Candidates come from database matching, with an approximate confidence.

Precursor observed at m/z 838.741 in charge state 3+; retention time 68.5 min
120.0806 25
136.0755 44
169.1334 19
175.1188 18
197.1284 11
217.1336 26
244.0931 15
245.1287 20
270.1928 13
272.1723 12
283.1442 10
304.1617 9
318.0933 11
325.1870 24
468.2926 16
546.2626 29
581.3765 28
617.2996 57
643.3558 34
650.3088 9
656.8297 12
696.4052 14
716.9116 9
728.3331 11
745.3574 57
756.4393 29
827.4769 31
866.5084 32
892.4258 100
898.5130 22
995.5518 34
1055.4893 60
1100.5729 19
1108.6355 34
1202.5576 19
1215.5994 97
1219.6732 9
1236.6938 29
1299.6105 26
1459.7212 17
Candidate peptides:
1. RIPFEIAASDDPFYFQANQER (0.99)
Chemical formula: C114H164N30O35
Matched intensity: 73%
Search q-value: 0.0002
Measured neutral mass: 2513.201 Da
Stretches of unproven order: R1-I2, P3-E5, S9-D10, N18-Q19
Interpreted peaks: y1+ = 175.1188, y2+ = 304.1617, y4+ = 546.2626, y5+ = 617.2996, y6+ = 745.3574, y7+ = 892.4258, y8+ = 1055.4893, y9+ = 1202.5576, y10+ = 1299.6105, y10++ = 650.3088, b2+ = 270.1928, b5+ = 643.3558, b6+ = 756.4393, b7+ = 827.4769, b8+ = 898.5130, b10+ = 1100.5729, b11+ = 1215.5994, b12++ = 656.8297, b13+ = 1459.7212, y6-NH3+ = 728.3331, int PF-CO = 217.1336, int PF = 245.1287, int SDD = 318.0933, imm(F) = 120.0806, imm(Y) = 136.0755
Probably co-isolated: ENPVQLEGIDLPVPR (2+, m/z 838.46): b2+ = 244.0931, y2+ = 272.1723, y4+ = 468.2926, y5+ = 581.3765, y6+ = 696.4052, y8+ = 866.5084, y9+ = 995.5518, y10+ = 1108.6355, y11+ = 1236.6938

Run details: The digestion used trypsin. Run on Orbitrap Exploris 480, fragmented with HCD.